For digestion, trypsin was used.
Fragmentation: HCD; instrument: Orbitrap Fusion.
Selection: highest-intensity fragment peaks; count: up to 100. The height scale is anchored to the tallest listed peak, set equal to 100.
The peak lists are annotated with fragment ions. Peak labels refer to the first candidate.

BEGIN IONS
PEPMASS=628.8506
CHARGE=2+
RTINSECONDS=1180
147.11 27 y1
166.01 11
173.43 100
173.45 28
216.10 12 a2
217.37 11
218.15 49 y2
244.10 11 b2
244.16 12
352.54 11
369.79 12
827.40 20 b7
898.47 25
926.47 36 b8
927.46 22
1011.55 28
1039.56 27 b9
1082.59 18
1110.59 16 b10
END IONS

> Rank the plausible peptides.
NEIERGQVLAK (99%)

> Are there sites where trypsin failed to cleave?
The chain stayed uncut after R5, which makes 1.

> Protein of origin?
Elongation factor Tu (tuf1, Q18CE4), residues 288 to 298.

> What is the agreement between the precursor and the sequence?
The calculated m/z comes out at 628.8515, for an error of -1.4 ppm.

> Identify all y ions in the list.
y1 and y2.